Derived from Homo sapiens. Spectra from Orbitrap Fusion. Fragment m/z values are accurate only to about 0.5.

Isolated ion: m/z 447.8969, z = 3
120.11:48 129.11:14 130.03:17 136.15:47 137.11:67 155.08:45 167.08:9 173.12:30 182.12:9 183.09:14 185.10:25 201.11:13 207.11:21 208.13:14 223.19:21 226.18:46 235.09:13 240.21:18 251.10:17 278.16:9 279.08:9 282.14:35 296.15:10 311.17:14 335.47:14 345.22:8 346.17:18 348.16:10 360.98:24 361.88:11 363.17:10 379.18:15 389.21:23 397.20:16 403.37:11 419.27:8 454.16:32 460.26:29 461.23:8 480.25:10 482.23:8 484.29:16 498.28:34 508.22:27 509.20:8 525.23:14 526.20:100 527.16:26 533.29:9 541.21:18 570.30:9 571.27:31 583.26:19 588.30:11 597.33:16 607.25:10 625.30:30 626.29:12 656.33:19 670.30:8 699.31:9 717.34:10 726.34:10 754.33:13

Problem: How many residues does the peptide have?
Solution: 11 residues.

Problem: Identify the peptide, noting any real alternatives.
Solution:
* ER(+10)TEVEQAYAK(+8), probability 0.99

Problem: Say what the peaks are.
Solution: {"y1 +K(+8)": 155.08, "y2 +A": 226.18, "y3 +Y": 389.21, "y4 +A": 460.26, "y5 +Q": 588.30, "y6 +E": 717.34, "b2 +ER(+10)": 296.15, "b3 +T": 397.20, "b4 +E": 526.20, "b5 +V": 625.30, "b6 +E": 754.33, "y1-H2O": 137.11, "b2-H2O": 278.16, "b3-H2O": 379.18, "b4-H2O": 508.22, "a4": 498.28, "b5-H2O or y10++": 607.25, "immonium Y": 136.15, "y4 isotope": 461.23, "b4 isotope": 527.16, "b5 isotope": 626.29}

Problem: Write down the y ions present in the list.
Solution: y1, y2, y3, y4, y5 and y6.

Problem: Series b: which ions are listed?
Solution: b2, b3, b4, b5 and b6.

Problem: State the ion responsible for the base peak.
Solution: m/z 526.20 = b4; the first 4 residues (ERTE), charge 1+.

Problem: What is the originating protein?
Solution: Cdc42-interacting protein 4 (TRIP10, Q15642), residues 34 to 44.